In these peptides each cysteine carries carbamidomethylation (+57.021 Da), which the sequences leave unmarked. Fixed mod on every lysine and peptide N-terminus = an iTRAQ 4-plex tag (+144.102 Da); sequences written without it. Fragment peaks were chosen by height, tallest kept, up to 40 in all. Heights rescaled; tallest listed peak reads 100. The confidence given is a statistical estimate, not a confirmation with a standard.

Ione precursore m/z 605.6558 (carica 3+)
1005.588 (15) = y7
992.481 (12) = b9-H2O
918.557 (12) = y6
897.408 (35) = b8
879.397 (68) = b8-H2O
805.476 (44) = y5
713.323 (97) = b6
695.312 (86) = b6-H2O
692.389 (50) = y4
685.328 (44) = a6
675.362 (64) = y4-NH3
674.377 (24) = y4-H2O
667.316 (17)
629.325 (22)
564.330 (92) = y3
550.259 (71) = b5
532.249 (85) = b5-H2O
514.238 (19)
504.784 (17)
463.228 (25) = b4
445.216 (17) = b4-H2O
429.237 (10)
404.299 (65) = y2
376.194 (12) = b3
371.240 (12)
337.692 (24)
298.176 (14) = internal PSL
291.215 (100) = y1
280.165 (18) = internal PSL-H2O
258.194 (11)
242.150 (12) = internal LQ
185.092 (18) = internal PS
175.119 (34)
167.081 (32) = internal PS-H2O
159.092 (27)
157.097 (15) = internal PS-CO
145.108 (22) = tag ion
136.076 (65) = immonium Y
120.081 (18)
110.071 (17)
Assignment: SSGSSYPSLLQCLK - firm
Matched intensity: 84%; Cleavages seen: 11 of 13; Source protein: Trypsin (P00761); Protein positions: 134-147; Organism: Sus scrofa; Neutral mass: 1813.946 Da

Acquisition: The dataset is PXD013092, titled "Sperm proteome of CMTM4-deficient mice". This sample is of Mus musculus origin. Sample details: material: sperm; itraq mix: Cmtm4 knockout and wild type. Protease used: trypsin. The mass spectrometer was Q Exactive.